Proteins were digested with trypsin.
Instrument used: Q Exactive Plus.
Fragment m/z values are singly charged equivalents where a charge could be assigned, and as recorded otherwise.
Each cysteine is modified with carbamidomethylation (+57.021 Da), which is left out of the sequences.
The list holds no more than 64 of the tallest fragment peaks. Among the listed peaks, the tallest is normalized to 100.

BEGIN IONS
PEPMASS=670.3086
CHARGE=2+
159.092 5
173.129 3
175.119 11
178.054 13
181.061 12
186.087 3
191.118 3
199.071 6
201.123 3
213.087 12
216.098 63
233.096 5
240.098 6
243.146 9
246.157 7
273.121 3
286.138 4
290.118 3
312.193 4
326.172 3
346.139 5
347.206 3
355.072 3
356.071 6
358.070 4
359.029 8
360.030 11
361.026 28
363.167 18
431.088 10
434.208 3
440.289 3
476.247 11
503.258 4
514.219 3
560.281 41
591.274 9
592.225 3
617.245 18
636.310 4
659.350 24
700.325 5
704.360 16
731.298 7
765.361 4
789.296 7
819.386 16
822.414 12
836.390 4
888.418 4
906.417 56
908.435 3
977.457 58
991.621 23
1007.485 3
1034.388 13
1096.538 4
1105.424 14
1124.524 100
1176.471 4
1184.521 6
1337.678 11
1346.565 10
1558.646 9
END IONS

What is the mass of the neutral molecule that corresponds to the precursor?
Computed: 1338.603 Da. Method: (m/z − 1.00728) × 2.

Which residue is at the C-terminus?
Arginine, i.e. R.

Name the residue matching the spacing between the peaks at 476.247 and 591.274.
It works out to 115.027, which fits aspartate (D) (residue mass 115.027).

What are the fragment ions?
175.119 is y1; 199.071 is b2-17; 216.098 is b2; 346.139 is b3-17; 347.206 is y3; 363.167 is b3; 434.208 is b4; 476.247 is y4; 591.274 is y5; 704.360 is y6; 819.386 is y7; 906.417 is y8; 977.457 is y9; 1124.524 is y10

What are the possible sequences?
SQFASDLDEATR
ID confidence: confident, 99%